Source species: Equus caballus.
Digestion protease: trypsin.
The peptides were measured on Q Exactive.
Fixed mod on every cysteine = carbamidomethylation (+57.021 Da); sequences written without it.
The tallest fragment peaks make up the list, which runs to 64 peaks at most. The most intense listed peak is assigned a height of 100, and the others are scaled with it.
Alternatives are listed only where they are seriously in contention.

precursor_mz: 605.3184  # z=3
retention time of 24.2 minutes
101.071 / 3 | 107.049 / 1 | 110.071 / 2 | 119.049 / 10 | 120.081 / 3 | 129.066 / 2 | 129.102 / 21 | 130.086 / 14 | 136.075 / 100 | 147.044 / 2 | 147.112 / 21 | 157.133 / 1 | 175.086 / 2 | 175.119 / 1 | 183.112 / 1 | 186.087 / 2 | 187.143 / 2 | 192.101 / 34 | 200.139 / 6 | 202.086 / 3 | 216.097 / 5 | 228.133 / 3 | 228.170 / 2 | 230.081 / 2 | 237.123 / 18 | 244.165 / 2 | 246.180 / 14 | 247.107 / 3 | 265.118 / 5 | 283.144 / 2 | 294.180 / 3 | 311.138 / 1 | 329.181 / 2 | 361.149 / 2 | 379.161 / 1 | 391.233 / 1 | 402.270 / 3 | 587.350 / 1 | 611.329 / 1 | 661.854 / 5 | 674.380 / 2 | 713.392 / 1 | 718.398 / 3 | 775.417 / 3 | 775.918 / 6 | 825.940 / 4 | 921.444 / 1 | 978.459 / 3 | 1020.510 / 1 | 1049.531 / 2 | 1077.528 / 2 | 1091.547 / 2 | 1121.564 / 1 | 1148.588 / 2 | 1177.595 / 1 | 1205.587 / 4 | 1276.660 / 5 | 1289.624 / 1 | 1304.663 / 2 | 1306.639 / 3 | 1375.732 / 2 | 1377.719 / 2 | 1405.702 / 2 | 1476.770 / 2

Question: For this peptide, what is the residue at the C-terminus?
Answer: Lysine [K].

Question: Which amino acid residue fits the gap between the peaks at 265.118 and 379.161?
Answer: Taking the difference yields 114.043, in agreement with asparagine (N), residue mass 114.043.

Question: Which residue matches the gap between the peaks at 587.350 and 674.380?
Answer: A difference of 87.030 is observed; it matches serine (S), residue mass 87.032.

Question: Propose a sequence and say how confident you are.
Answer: YTNLTLRDYSGQGVVK (99%)

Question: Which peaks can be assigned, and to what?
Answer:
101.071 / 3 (immonium Q) | 107.049 / 1 (none) | 110.071 / 2 (none) | 119.049 / 10 (none) | 120.081 / 3 (none) | 129.066 / 2 (none) | 129.102 / 21 (y1-H2O) | 130.086 / 14 (y1-NH3) | 136.075 / 100 (immonium Y) | 147.044 / 2 (none) | 147.112 / 21 (y1) | 157.133 / 1 (none) | 175.086 / 2 (none) | 175.119 / 1 (none) | 183.112 / 1 (none) | 186.087 / 2 (int(GQ)) | 187.143 / 2 (none) | 192.101 / 34 (none) | 200.139 / 6 (int(NL-CO)) | 202.086 / 3 (none) | 216.097 / 5 (int(TN)) | 228.133 / 3 (int(NL)) | 228.170 / 2 (y2-H2O) | 230.081 / 2 (none) | 237.123 / 18 (a2) | 244.165 / 2 (none) | 246.180 / 14 (y2) | 247.107 / 3 (b2-H2O) | 265.118 / 5 (b2) | 283.144 / 2 (none) | 294.180 / 3 (y6(2+)) | 311.138 / 1 (none) | 329.181 / 2 (y7-NH3(2+)) | 361.149 / 2 (b3-H2O) | 379.161 / 1 (b3) | 391.233 / 1 (none) | 402.270 / 3 (y4) | 587.350 / 1 (y6) | 611.329 / 1 (y11(2+)) | 661.854 / 5 (y12(2+)) | 674.380 / 2 (y7) | 713.392 / 1 (none) | 718.398 / 3 (y13(2+)) | 775.417 / 3 (y14(2+)) | 775.918 / 6 (y14(2+) isotope) | 825.940 / 4 (y15(2+)) | 921.444 / 1 (none) | 978.459 / 3 (none) | 1020.510 / 1 (none) | 1049.531 / 2 (none) | 1077.528 / 2 (none) | 1091.547 / 2 (y10-NH3) | 1121.564 / 1 (none) | 1148.588 / 2 (none) | 1177.595 / 1 (none) | 1205.587 / 4 (none) | 1276.660 / 5 (none) | 1289.624 / 1 (none) | 1304.663 / 2 (none) | 1306.639 / 3 (none) | 1375.732 / 2 (none) | 1377.719 / 2 (none) | 1405.702 / 2 (none) | 1476.770 / 2 (none)

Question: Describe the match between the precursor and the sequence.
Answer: The computed m/z is 605.3196; the error is therefore -2.0 ppm.

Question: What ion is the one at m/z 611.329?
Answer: The signal at m/z 611.329 corresponds to y11(2+), namely the last 11 residues (LRDYSGQGVVK), charge 2+.

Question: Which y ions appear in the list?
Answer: y1, y2, y4, y6, y7, y11, y12, y13, y14 and y15.

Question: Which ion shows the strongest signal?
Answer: The ion at m/z 136.075 is immonium Y, corresponding to the immonium ion of tyrosine.